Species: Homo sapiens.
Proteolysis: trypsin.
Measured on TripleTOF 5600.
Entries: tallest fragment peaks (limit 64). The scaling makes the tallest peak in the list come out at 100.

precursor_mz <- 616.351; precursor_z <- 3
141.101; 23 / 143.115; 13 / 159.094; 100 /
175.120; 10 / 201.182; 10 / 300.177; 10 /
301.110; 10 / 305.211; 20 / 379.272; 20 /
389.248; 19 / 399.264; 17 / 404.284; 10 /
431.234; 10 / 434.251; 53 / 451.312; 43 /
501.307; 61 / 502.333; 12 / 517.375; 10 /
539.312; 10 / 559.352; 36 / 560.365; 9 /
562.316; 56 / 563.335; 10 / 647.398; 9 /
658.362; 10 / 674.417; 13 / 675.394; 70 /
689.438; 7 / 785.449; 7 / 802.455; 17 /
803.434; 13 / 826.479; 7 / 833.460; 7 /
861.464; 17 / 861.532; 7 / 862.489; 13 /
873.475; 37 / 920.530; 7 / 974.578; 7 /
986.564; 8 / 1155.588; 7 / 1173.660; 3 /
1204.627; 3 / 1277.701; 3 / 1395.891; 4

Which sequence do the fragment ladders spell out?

A precursor at m/z 616.351 with charge 3+ means a neutral mass of 1846.031 Da.

We read the y series from the C-terminus, starting from water plus a proton (19.018):
y1 175.120: +156.102 = R
y3 389.248: +214.128 = possibly L/I + T (order not shown)
y4 502.333: +113.085 = L/I
y5 559.352: +57.019 = G
y7 802.455: +243.103 = possibly D + Q, or E + N, or G + W (order not shown)
y8 873.475: +71.020 = A
y9 986.564: +113.089 = L/I
Step from the final y ion to the whole peptide (MH+): 860.47 = a stretch of undetermined residues

In the b series, reading runs from the N-terminus and begins at a proton (1.007):
b1 434.251: +433.244 = E with the terminal +304.21
b2 562.316: +128.065 = Q
b3 675.394: +113.078 = L/I
b4 861.464: +186.070 = W

These singly charged ions give only part of the sequence: (+304.21)-EQLWLA<gap 243.103>GL<gap 214.128>R. Leu and Ile weigh the same, so both are written L.

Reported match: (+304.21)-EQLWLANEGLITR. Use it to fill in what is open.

243.103 Da is NE, whose residues add up to 243.086.
214.128 Da is IT, whose residues add up to 214.132.
Total: 1846.026 Da calculated, 1846.031 Da from the precursor.

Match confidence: 99%
Interpreted peaks: imm W 159.094 | y1+ 175.120 | tag ion 305.211 | y3+ 389.248 | b1+ 434.251 | y4+ 502.333 | y5+ 559.352 | b2+ 562.316 | a3+ 647.398 | b3-NH3+ 658.362 | b3+ 675.394 | y7+ 802.455 | b4+ 861.464 | y8+ 873.475 | b5+ 974.578 | y9+ 986.564